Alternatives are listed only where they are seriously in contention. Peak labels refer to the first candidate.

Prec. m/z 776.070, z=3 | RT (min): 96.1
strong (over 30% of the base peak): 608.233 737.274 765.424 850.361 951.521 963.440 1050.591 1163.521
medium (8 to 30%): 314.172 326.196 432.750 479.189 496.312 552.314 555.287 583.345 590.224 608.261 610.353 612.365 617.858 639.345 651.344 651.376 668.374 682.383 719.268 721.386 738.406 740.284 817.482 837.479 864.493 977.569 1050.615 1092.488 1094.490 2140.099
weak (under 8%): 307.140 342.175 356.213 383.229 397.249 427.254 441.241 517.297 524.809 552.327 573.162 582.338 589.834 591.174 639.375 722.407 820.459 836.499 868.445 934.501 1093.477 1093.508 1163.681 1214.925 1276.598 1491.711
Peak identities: 307.14 is y2 | 479.19 is y4 | 608.23 is y5 | 737.27 is y6 | 850.36 is y7 | 963.44 is y8 | 1092.49 is y9 | 1163.52 is y10 | 1276.60 is y11 | 2140.10 is y19 | 383.23 is b4 | 496.31 is b5 | 610.35 is b6 | 738.41 is b7 | 837.48 is b8 | 951.52 is b9 | 1050.59 is b10 | 1163.68 is b11 | 590.22 is y5-H2O | 719.27 is y6-H2O | 721.39 is b7-NH3 | 820.46 is b8-NH3 | 934.50 is b9-NH3 | 314.17 is internal-LAE | 342.18 is internal-NQV | 427.25 is internal-LAEL | 441.24 is internal-QVNV | 552.31 is internal-PVINQ | 651.38 is internal-PVINQV
Candidate: VSPVINQVNVLAELLEEGDC[Carbamidomethyl]K
Match probability: 99%
PTMs: carbamidomethylation on C20
Chemical formula: C100H168N26O35S
Explained intensity: 65%
Cleavages seen: 16 of 20
Order taken from the database: V1-S2, P3-V4, G18-D19, C20-K21

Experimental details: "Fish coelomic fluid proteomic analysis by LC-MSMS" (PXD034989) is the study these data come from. Protease for the digest: trypsin. Acquisition was done on timsTOF Pro.